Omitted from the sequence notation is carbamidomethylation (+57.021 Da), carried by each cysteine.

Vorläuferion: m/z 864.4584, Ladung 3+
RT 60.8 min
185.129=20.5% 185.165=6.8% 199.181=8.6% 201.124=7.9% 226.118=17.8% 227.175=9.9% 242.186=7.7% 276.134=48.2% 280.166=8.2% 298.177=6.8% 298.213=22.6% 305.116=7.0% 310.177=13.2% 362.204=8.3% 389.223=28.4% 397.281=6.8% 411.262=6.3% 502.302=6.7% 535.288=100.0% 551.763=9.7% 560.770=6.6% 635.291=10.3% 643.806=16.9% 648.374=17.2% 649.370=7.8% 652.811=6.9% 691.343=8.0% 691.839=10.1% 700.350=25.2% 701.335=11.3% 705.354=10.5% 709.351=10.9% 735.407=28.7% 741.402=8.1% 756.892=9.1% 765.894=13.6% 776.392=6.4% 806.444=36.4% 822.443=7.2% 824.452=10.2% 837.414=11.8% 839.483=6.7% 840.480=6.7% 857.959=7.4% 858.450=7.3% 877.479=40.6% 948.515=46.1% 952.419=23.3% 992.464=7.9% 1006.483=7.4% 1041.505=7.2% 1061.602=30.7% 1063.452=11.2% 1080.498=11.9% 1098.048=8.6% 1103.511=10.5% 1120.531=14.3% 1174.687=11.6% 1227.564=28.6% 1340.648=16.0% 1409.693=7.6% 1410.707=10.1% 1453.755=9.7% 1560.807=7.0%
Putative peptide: QYKPTDATTNPSLILAAASLPQYK
Confidence: 99%
Not ruled out: n/a
PTMs: none
Chemical formula: C117H187N29O37
Monoisotopic mass: 2590.3643 Da
Share of listed intensity explained: 63%
Backbone bonds with an ion: 12 of 23
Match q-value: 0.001
Precursor neutral mass: 2590.353 Da
Interpreted peaks: 185.129 int(LA), 199.181 int(LI-CO), 201.124 int(SL), 226.118 int(PQ), 227.175 int(LI), 280.166 int(PSL-H2O), 298.177 int(PSL), 298.213 int(ILA), 310.177 y2, 389.223 int(YKP), 411.262 int(PSLI), 535.288 y4, 551.763 b10-H2O++, 560.770 b10++, 643.806 b12-H2O++, 648.374 y5, 652.811 b12++, 700.350 b13-H2O++, 709.351 b13++, 735.407 y6, 756.892 b14-H2O++, 765.894 b14++, 806.444 y7, 822.443 b15++, 857.959 b16++, 877.479 y8, 948.515 y9, 1006.483 b9, 1061.602 y10, 1103.511 b10-NH3, 1120.531 b10, 1174.687 y11

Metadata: Origin (species): Psylliodes chrysocephalus. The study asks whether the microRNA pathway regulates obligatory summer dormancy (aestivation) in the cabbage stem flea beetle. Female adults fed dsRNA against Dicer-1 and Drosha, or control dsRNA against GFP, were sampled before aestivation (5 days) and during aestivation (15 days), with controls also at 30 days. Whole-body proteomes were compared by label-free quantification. Protein digestion was performed with trypsin. How were the spectra acquired? On Q Exactive, using HCD.